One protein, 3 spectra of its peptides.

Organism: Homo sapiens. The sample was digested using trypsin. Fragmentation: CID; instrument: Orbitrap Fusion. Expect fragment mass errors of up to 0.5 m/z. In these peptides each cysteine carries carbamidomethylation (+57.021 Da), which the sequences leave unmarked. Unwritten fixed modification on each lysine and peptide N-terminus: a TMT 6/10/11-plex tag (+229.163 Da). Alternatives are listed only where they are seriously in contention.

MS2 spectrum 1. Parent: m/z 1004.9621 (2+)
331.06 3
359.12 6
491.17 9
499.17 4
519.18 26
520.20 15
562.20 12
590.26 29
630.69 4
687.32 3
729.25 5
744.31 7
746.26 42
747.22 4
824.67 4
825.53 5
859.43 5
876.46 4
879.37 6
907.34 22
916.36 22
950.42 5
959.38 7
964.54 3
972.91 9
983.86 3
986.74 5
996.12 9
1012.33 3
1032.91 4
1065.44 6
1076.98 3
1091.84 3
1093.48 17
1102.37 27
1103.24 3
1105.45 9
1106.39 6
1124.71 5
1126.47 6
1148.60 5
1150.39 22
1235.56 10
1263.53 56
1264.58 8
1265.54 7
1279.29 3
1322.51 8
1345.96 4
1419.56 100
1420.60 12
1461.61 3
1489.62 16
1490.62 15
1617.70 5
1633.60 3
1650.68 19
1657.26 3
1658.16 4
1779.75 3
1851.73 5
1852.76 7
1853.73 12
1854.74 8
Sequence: ECAPGYWGLPEQGCR - firm
Fragment annotation:
331.06: a1
359.12: b1
491.17: a2
519.18: b2
520.20: y4
562.20: a3
590.26: b3
687.32: b4
729.25: y6-NH3
744.31: b5
746.26: y6
747.22: y6 isotope
859.43: y7
879.37: a6
907.34: b6
916.36: y8
996.12: prec-H2O²⁺
1065.44: a7
1093.48: b7
1102.37: y9
1103.24: y9 isotope
1150.39: b8
1235.56: a9
1263.53: b9
1264.58: b9 isotope
1322.51: y11
1419.56: y12
1420.60: y12 isotope
1461.61: a11
1489.62: b11
1490.62: y13
1617.70: b12
1633.60: y14-NH3
1650.68: y14

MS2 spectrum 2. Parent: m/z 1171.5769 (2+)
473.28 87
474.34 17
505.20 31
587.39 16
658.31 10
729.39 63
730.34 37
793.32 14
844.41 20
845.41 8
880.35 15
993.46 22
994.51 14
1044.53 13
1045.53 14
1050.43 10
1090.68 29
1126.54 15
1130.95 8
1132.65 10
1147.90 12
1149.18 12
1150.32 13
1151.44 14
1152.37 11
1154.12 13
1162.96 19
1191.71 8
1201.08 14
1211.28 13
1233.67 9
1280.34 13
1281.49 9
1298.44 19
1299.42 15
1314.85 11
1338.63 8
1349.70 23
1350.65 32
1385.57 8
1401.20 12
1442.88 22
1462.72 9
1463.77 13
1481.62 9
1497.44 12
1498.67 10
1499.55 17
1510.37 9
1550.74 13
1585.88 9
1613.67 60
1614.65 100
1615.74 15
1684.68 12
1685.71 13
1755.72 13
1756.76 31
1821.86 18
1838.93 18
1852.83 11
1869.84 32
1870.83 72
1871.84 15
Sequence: CDQCSLGTFSLDAANPK - firm
Fragment annotation:
473.28: y2
474.34: y2 isotope
505.20: b2
587.39: y3
658.31: y4
729.39: y5
730.34: y5 isotope
793.32: b4
844.41: y6
845.41: y6 isotope
880.35: b5
993.46: b6
994.51: b6 isotope
1044.53: y8
1050.43: b7
1151.44: b8
1152.37: b8 isotope
1191.71: y9
1298.44: b9
1299.42: b9 isotope
1349.70: y11
1385.57: b10
1462.72: y12
1481.62: b11-NH3
1498.67: b11
1613.67: b12
1684.68: b13
1685.71: b13 isotope
1755.72: b14
1852.83: b15-NH3
1869.84: b15

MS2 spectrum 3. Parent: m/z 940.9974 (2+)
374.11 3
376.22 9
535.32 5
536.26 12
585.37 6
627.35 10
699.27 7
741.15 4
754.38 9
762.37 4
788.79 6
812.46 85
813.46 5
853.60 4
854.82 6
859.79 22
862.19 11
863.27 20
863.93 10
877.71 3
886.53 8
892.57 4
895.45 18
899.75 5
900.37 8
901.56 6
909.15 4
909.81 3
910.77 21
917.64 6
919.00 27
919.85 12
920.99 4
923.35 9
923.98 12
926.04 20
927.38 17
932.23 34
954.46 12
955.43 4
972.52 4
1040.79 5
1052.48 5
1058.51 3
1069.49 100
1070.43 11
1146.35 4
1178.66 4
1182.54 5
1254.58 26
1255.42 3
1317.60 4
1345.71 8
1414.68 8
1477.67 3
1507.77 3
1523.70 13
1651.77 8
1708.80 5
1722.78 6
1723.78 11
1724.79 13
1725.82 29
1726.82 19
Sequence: GSPRPTEDLYCK - firm
Fragment annotation:
374.11: b2
376.22: y1
535.32: b8²⁺
536.26: y2
627.35: b4
699.27: y3
754.38: y10²⁺
812.46: y4
813.46: y4 isotope
927.38: y5
932.23: prec-H2O²⁺
954.46: b7
955.43: b7 isotope
1052.48: b8-NH3
1069.49: b8
1070.43: b8 isotope
1182.54: b9
1254.58: y8
1255.42: y8 isotope
1317.60: a10
1345.71: b10
1477.67: a11
1507.77: y10

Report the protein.
Laminin subunit alpha-5 (LAMA5, O15230).